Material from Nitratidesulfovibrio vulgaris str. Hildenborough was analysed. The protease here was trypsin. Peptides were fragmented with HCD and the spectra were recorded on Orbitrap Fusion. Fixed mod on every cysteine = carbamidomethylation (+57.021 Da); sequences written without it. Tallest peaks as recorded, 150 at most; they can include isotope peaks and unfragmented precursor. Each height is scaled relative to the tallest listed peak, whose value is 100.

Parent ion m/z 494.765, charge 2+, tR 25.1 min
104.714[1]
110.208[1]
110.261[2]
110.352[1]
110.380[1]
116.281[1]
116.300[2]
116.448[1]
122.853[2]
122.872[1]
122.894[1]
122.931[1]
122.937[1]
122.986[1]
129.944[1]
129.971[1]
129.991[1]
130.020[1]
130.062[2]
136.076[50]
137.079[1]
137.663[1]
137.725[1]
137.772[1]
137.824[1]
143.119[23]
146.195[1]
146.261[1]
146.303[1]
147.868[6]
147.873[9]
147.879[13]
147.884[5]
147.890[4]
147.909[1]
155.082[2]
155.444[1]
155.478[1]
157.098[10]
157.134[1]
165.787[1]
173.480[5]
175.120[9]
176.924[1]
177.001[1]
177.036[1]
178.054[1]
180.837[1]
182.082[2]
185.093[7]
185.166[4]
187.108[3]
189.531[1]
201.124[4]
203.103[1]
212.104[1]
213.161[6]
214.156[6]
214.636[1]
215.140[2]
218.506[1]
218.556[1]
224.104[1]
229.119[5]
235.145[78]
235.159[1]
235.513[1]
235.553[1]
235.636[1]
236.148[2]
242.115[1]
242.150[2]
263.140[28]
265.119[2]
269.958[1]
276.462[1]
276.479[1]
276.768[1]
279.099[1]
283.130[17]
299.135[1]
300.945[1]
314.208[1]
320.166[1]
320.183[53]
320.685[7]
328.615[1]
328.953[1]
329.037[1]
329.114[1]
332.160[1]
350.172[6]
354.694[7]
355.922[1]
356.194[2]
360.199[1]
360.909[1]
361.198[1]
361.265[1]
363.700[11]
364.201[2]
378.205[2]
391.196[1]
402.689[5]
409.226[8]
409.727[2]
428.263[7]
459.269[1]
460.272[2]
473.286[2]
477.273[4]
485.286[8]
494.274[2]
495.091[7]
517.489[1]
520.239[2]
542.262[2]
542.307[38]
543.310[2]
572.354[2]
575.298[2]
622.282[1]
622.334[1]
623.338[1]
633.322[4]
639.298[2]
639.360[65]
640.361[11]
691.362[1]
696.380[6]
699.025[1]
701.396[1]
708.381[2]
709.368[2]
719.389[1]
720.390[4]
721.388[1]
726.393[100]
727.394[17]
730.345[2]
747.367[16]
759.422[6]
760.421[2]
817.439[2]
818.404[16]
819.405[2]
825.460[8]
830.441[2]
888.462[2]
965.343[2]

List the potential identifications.
YVSPGGPGVR [near certain]

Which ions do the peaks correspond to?
m/z 136.08: Y immonium
m/z 137.08: Y immonium 13C
m/z 155.08: int PG
m/z 157.10: int GV
m/z 175.12: y1
m/z 185.09: int SP
m/z 187.11: int VS
m/z 212.10: int PGG
m/z 224.10: int SPG-H2O
m/z 235.15: a2
m/z 242.12: int SPG
m/z 263.14: b2
m/z 299.14: int SPGG
m/z 320.18: y7++
m/z 320.69: y7++ 13C
m/z 332.16: b3-H2O
m/z 350.17: b3
m/z 354.69: y8-H2O++
m/z 363.70: y8++
m/z 364.20: y8++ 13C
m/z 428.26: y4
m/z 485.29: y5
m/z 542.31: y6
m/z 543.31: y6 13C
m/z 622.33: y7-NH3
m/z 623.34: y7-NH3 13C
m/z 639.36: y7
m/z 640.36: y7 13C
m/z 708.38: y8-H2O
m/z 709.37: y8-NH3
m/z 726.39: y8
m/z 727.39: y8 13C
m/z 825.46: y9

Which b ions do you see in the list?
b2 and b3.

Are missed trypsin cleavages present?
Zero.

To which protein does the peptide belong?
Pyruvate carboxylase (DVU_1834, Q72B06), residues 362 to 371.